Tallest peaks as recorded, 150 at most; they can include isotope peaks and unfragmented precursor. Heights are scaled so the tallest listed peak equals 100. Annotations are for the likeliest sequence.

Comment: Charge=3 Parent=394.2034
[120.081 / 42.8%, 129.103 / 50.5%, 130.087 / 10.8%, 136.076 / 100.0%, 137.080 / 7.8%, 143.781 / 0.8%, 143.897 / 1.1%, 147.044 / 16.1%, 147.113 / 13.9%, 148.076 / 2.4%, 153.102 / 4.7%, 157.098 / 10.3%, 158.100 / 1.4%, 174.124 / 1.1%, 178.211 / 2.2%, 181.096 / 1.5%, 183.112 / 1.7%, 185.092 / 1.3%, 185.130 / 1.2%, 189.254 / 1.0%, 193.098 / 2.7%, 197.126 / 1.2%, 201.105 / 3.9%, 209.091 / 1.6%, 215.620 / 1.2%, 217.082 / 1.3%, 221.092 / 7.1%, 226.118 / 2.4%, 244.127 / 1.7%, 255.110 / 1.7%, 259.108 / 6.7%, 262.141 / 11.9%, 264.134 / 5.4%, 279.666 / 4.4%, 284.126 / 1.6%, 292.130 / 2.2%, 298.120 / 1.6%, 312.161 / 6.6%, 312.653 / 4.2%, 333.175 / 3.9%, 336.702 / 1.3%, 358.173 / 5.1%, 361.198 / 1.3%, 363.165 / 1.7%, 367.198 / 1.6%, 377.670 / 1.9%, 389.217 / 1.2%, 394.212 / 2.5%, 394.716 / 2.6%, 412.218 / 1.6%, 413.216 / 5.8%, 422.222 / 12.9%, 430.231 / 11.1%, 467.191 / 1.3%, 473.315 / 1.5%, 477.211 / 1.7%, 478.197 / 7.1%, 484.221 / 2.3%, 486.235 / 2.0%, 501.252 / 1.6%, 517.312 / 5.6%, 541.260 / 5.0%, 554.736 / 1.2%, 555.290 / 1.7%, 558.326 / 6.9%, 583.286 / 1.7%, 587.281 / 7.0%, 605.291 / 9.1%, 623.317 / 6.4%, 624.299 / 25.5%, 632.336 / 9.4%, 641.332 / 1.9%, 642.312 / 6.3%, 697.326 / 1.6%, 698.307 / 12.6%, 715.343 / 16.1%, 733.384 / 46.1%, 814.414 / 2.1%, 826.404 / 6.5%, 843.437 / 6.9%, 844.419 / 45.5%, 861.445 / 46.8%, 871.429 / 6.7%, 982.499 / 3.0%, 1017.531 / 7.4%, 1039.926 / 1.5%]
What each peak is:
| m/z | ion |
|---|---|
| 136.076 | immonium Y |
| 129.103 | y1-H2O |
| 861.445 | y7 |
| 733.384 | y6 |
| 844.419 | y7-NH3 |
| 147.113 | y1 |
| 422.222 | y7-H2O^2 |
| 262.141 | y2 |
| 130.087 | y1-NH3 |
| 157.098 | GV internal |
| 632.336 | y5 |
| 137.080 | immonium Y+i |
| 1017.531 | y9 |
| 221.092 | b2 |
| 843.437 | y7-H2O |
| 517.312 | y4 |
| 193.098 | a2 |
| 244.127 | y2-H2O |
| 367.198 | y6^2 |
| 158.100 | GV internal+i |
| 217.082 | TD internal |
Call: YGVQTDRVDK (confident, 99%)
PTMs: none
Share of listed intensity explained: 57%
Bonds covered: 8 of 9
Measured neutral mass: 1179.588 Da
Order not fixed by the main ion series: R7-V8

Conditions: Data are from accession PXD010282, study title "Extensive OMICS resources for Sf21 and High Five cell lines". Species in the dataset: Spodoptera frugiperda and Trichoplusia ni. Experimental condition: strain: High Five; material: cells; extract: tryptic peptides, high pH reversed-phase prefractionated; method: MaxQuant Andromeda peak list, HCD FTMS. The peptides result from digestion with trypsin. Fragment m/z values are singly charged equivalents where a charge could be assigned, and as recorded otherwise.